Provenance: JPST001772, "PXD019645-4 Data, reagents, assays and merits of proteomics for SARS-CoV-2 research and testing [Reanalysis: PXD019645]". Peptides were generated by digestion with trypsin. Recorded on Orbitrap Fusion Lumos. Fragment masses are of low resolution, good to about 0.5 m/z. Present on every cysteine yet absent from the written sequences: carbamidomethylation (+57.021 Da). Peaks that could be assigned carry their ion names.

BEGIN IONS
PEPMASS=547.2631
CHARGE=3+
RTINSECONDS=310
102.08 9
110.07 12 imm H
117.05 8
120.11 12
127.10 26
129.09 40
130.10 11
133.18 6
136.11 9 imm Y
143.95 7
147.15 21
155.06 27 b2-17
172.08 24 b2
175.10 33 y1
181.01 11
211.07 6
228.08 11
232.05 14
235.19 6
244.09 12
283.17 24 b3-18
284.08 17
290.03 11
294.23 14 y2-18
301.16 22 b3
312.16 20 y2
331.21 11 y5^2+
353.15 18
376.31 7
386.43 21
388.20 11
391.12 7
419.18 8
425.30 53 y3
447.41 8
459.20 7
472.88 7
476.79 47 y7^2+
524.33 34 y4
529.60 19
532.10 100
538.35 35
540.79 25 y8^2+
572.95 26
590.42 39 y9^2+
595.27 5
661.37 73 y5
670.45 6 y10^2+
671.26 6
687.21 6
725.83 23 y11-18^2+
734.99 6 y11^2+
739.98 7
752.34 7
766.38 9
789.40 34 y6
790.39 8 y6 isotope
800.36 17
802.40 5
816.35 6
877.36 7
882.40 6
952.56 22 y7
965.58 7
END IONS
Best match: GNECVQYQHVLHR, probability 99%
Modified residues: only the fixed ones; Formula: C69H106N24O21S; Calculated mass: 1638.7685 Da; Precursor mass error: -0.6 ppm; Explained intensity: 49%; Backbone bonds with an ion: 11 of 12; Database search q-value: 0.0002; Precursor neutral mass: 1638.767 Da; Order taken from the database: G1-N2